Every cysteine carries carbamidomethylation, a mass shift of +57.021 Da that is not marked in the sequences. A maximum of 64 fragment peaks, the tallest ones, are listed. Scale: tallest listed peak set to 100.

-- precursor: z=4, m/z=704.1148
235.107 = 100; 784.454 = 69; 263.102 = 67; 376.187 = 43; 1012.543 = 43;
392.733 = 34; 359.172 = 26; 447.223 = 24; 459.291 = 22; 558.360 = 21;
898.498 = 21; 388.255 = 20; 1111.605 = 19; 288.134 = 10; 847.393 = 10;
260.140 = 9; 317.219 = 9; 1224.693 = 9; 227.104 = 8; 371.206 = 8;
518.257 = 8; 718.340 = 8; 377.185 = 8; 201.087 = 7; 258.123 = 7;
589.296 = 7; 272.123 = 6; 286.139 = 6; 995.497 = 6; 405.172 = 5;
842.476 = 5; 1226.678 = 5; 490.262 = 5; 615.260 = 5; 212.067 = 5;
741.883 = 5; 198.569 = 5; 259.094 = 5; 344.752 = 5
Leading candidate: DFIAAAEEVDAVTWALVNNPEVAAGLK
Chance of being right: 0.99
Theoretical neutral mass: 2812.4283 Da | Share of listed intensity explained: 92% | Cleavages seen: 16 of 26 | Source protein: Protein disulfide-isomerase (TRIADDRAFT_52862, B3RMN2) | Protein positions: 152-178 | Observed mass: 2812.430 Da
Fragment annotation:
317.22 → y(3)
388.26 → y(4)
459.29 → y(5)
558.36 → y(6)
784.45 → y(8)
392.73 → y(8)(2+)
898.50 → y(9)
1012.54 → y(10)
1111.61 → y(11)
1224.69 → y(12)
263.10 → b(2)
376.19 → b(3)
447.22 → b(4)
518.26 → b(5)
589.30 → b(6)
718.34 → b(7)
847.39 → b(8)
235.11 → a(2)
490.26 → a(5)
201.09 → internal AE
227.10 → internal PE
258.12 → internal WA
259.09 → internal EE
260.14 → internal TW-28
272.12 → internal AAE
286.14 → internal VDA
288.13 → internal TW
359.17 → internal TWA
371.21 → internal WAL

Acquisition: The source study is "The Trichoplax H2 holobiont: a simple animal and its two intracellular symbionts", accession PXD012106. organism=Trichoplax sp. H2. Sample details: material: whole animals. Cleavage enzyme: trypsin. For these measurements the instrument was Q Exactive and fragmentation was done by HCD.